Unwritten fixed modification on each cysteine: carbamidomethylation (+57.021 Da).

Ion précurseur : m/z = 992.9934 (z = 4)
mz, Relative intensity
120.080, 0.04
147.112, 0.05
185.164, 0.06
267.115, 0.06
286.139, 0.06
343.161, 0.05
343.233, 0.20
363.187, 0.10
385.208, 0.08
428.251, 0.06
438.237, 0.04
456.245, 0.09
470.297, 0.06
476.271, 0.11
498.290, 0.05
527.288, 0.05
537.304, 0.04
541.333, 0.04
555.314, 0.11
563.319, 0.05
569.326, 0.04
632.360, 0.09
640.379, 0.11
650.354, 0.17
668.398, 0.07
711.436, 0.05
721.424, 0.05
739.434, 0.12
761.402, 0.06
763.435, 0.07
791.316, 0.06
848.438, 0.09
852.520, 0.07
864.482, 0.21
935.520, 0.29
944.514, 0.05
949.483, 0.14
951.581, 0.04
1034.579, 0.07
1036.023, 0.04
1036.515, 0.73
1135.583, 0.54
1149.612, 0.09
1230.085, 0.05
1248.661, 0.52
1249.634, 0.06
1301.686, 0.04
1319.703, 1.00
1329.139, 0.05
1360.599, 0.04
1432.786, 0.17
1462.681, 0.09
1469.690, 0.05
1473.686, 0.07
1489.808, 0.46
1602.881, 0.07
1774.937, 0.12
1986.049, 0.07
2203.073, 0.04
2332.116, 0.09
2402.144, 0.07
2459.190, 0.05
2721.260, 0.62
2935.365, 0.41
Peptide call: M[+15.9949]FSTGNHPVEMLLPLHHLMEAGFDVDVATLSGYPVK
Confidence: 80%
Lower-ranked matches: MFSTGNHPVEM[+15.9949]LLPLHHLMEAGFDVDVATLSGYPVK - 5%
Same sequence; the site is what is uncertain.
Fragment assignments for the leading candidate: 120.080 imm(F), 147.112 y1, 267.115 a2, 286.139 int DVA, 343.233 y3, 385.208 int VDVA, 563.319 y5, 650.354 y6, 763.435 y7, 791.316 b7, 864.482 y8, 935.520 y9, 1034.579 y10, 1036.023 b18^2, 1149.612 y11, 1230.085 b22^2, 1360.599 b12, 1473.686 b13, 2402.144 b21, 2459.190 b22, 2721.260 b24, 2935.365 b26

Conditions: organism=Staphylococcus aureus. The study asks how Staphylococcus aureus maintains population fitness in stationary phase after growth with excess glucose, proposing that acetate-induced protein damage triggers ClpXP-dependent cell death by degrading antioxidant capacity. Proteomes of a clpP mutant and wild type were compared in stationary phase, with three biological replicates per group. The digestion used trypsin. Instrument for these spectra: Orbitrap Fusion Lumos.